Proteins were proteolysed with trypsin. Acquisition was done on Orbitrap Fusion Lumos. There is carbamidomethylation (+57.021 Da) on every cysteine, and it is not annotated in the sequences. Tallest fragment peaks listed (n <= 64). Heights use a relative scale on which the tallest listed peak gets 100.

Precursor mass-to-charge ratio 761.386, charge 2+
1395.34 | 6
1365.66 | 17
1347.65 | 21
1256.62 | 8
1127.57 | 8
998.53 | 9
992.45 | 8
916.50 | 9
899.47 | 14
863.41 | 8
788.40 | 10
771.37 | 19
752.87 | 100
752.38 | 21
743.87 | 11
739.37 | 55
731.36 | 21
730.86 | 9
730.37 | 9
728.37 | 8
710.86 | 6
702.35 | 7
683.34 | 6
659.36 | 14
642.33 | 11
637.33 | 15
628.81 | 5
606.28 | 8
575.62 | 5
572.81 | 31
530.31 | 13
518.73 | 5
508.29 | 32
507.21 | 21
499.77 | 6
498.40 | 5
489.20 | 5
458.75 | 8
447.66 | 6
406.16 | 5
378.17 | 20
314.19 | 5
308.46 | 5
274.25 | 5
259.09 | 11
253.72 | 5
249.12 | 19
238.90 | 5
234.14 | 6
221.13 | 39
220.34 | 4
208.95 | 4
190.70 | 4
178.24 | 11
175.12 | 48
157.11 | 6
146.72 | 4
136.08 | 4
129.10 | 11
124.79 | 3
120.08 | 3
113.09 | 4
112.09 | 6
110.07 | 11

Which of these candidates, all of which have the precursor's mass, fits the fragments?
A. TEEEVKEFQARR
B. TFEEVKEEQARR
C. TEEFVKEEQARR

Answer: B (TFEEVKEEQARR). How many b and y ions match? 5 for A, 17 for B and 13 for C.

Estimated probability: 99%
Annotated peaks: 752.87 is p-17^2; 175.12 is y1; 221.13 is a2; 508.29 is y8^2; 572.81 is y9^2; 752.38 is p-18^2; 507.21 is b4; 1347.65 is b11; 378.17 is b3; 249.12 is b2; 771.37 is y6-17; 637.33 is y10^2; 899.47 is y7-17; 659.36 is y5; 530.31 is y4; 642.33 is y5-17; 259.09 is internal-EE; 788.40 is y6; 916.50 is y7; 998.53 is y8-17; 863.41 is b7; 1127.57 is y9-17; 1256.62 is y10-17; 992.45 is b8; 458.75 is y7^2; 606.28 is b5; 702.35 is y11-17^2; 499.77 is y8-17^2; 710.86 is y11^2; 112.09 is imm. R-17; 157.11 is y1-18; 489.20 is b4-18; 628.81 is y10-17^2; 314.19 is y2-17; 406.16 is internal-FEE; 120.08 is imm. F